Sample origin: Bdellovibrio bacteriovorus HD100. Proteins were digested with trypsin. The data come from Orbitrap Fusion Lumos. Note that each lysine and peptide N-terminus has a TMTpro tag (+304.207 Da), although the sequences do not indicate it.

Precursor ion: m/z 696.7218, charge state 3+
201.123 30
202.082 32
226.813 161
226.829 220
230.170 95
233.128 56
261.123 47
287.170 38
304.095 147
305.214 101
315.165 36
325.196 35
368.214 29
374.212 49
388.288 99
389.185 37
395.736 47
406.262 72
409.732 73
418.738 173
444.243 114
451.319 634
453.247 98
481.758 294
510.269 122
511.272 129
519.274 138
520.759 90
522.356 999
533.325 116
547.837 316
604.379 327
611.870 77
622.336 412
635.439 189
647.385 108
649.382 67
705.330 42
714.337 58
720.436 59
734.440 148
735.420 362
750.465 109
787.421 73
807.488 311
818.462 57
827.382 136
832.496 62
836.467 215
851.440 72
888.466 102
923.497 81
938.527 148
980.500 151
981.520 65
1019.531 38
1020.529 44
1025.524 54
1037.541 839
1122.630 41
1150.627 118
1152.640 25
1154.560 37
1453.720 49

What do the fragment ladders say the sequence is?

Precursor m/z 696.7218, charge 3+, neutral mass 2087.144 Da.

y series | from C-terminus | start H2O + H+ (19.018):
y1 451.319: +432.301 = K(+304.21)
y2 522.356: +71.037 = A
y3 635.439: +113.083 = L/I
y4 750.465: +115.026 = D
y5 807.488: +57.023 = G
y6 938.527: +131.039 = M
MH+ - last y ion: 1149.62 = an unassigned stretch

The b ions, taken from the N-terminus, build up from a proton (1.007):
b1 406.262: +405.255 = T with the terminal +304.21
b3 622.336: +216.074 = tentatively C + L/I, or D + T, or E + S, order unknown
b4 735.420: +113.084 = L/I
b5 836.467: +101.047 = T
b6 923.497: +87.030 = S
b? 1037.541: +114.044 = perhaps N, or G + G
b? 1150.627: +113.086 = L/I
b? 1453.720: +303.093 = an unassigned stretch
Between the last b ion and the whole peptide (MH+ - H2O): 616.42 = an unassigned stretch

Together the steps give T[216.074]LTS[114.044]LMGDLAK, with each open stretch written as its mass. I and L are not distinguished.

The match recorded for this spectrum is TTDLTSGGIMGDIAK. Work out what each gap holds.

- TD: calculated 216.075, observed 216.074
- GG: calculated 114.043, observed 114.044
The peptide's calculated mass is 2087.143 Da.

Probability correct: 99%
What each peak is: 202.082 = SGG internal, 304.095 = MGD internal, 305.214 = whole tag, 315.165 = SGGI internal, 395.736 = y5-NH3++, 406.262 = b1, 451.319 = y1, 522.356 = y2, 622.336 = b3, 635.439 = y3, 735.420 = b4, 750.465 = y4, 807.488 = y5, 818.462 = b5-H2O, 836.467 = b5, 923.497 = b6, 938.527 = y6, 1019.531 = b8-H2O, 1020.529 = b8-H2O isotope, 1037.541 = b8, 1122.630 = a9, 1150.627 = b9, 1453.720 = b12